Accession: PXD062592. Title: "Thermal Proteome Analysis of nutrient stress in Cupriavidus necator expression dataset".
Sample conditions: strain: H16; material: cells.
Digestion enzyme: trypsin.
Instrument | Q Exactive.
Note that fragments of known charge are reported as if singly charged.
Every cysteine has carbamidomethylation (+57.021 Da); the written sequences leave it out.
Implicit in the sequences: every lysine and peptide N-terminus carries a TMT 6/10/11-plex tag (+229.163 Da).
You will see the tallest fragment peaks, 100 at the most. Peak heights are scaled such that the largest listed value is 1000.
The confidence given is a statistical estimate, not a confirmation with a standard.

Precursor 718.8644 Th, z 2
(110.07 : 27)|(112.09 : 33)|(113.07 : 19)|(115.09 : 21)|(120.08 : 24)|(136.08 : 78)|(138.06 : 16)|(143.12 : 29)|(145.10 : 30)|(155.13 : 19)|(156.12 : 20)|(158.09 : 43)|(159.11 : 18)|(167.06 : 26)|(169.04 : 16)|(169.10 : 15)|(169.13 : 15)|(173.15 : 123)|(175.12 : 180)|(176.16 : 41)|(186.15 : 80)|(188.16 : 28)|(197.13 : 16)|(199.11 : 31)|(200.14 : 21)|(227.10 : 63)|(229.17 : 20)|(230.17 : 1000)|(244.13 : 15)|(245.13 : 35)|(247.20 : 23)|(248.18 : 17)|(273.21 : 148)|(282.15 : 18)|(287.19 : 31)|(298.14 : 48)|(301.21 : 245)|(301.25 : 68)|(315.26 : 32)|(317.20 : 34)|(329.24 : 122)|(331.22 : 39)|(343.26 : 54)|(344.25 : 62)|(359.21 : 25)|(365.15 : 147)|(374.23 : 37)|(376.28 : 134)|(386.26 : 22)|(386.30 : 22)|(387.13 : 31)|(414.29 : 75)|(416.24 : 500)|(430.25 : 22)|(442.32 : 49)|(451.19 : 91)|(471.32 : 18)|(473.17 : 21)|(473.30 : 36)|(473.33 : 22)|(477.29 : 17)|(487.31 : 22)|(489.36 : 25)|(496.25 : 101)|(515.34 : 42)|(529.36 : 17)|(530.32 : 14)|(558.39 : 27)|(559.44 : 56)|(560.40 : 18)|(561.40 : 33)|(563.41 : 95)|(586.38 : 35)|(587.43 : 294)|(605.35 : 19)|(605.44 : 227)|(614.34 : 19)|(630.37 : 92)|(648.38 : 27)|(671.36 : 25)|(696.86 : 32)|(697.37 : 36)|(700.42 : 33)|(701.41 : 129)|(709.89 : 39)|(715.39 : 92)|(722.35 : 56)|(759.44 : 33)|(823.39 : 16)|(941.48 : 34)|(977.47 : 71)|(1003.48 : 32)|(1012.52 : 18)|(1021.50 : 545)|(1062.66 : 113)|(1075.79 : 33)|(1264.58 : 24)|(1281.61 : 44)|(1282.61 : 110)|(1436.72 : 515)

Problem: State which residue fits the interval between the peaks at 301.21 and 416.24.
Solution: The two peaks differ by 115.03; this matches aspartate (D), residue mass 115.03.

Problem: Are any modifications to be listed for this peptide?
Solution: None to report.

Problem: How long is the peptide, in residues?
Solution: Residue count: 11.

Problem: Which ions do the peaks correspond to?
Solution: 112.09 is immonium R-NH3 | 136.08 is immonium Y | 158.09 is y(1)-NH3 | 175.12 is y(1) | 230.17 is cleaved tag | 245.13 is y(2)-NH3 | 273.21 is a(1) | 298.14 is internal PEA | 301.21 is b(1) | 416.24 is b(2) | 451.19 is internal EAYS | 496.25 is y(4) | 614.34 is b(4) | 697.37 is b(5)-H2O | 715.39 is b(5) | 722.35 is y(6) | 823.39 is y(7) | 941.48 is b(7) | 1003.48 is y(9)-H2O | 1012.52 is b(8) | 1021.50 is y(9) | 1436.72 is precursor

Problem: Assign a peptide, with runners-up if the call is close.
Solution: ADPTTPEAYSR
Probability correct: 0.99

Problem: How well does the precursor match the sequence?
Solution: The calculated value is m/z 718.8646, and the resulting error is -0.3 ppm.

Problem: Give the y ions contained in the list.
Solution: y1, y4, y6, y7 and y9.

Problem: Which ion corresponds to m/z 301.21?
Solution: The peak at m/z 301.21 is b(1): the first residue (A), charge 1+.